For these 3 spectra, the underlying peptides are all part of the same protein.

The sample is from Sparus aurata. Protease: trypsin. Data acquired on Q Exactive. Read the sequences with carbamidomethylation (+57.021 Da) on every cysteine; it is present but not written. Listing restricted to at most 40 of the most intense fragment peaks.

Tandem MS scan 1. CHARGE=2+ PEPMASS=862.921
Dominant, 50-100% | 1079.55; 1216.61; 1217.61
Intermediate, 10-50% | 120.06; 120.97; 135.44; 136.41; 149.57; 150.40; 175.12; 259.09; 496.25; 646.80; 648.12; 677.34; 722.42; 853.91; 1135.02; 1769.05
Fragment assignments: 1079.55 y9; 1217.61 y10 M+1; 1216.61 y10; 853.91 precursor-18(2+); 677.34 y11(2+); 722.42 y6; 496.25 y4; 175.12 y1; 259.09 b2
Peptide call: EEIHHNQDLIGTYR
Est. probability: 99%
Other candidates: n/a

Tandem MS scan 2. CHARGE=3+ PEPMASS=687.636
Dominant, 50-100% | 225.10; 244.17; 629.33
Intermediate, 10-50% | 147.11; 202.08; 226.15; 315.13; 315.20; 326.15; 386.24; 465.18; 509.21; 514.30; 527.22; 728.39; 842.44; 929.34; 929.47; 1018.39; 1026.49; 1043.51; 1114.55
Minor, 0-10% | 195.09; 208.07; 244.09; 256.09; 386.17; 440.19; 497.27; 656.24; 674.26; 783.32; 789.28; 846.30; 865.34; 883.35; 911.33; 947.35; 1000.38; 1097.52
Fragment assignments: 244.17 y2; 225.10 b2; 629.33 y6; 929.47 y9; 1043.51 y10; 315.20 y3; 728.39 y7; 842.44 y8; 1026.49 y10-17; 147.11 y1; 929.34 b10-18; 514.30 y5; 386.24 y4; 326.15 b3; 226.15 y2-18; 509.21 b6-18; 202.08 int(NS); 1018.39 b11; 465.18 b10-18(2+); 527.22 b6; 315.13 int(DQA); 1114.55 y11; 674.26 b7; 244.09 int(DQ); 1000.38 b11-18; 846.30 b9; 656.24 b7-18; 440.19 b5; 789.28 b8; 947.35 b10; 1097.52 y11-17; 386.17 int(DQAA); 497.27 y5-17; 883.35 b10-64; 865.34 b18-17(2+)
Peptide call: SHTGGSM(+15.99)DGTANSNVDQAAPK
Est. probability: 99%
Other candidates: n/a

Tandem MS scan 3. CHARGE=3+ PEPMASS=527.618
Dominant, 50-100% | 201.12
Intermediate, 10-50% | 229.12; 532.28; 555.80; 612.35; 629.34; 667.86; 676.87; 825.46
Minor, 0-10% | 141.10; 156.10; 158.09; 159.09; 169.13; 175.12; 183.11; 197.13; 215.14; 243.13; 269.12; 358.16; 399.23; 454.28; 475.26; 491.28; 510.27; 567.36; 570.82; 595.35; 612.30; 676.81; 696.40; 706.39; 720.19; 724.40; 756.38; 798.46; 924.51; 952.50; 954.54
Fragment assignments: 201.12 a2; 676.87 y12(2+); 629.34 y6; 825.46 y8; 612.35 y11(2+); 229.12 b2; 667.86 y12-18(2+); 555.80 y10(2+); 532.28 y5; 175.12 y1; 215.14 int(LE-28); 197.13 int(PV); 358.16 b3; 243.13 int(LE); 169.13 int(PV-28); 399.23 int(IER); 724.40 y13-18(2+); 924.51 a8; 952.50 b8; 475.26 y4; 491.28 y9(2+); 158.09 y1-17; 756.38 b6; 612.30 y6-17
Peptide call: DLEIERPVPGSNVR
Est. probability: 99%
Other candidates: n/a

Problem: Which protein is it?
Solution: N-myc downstream regulated 1a (NDRG1, A0A671Y858).

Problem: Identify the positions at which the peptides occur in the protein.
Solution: EEIHHNQDLIGTYR (211-224), DLEIERPVPGSNVR (248-261), SHTGGSMDGTANSNVDQAAPK (391-411).

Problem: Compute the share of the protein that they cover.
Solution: Coverage 12% (49/417 residues).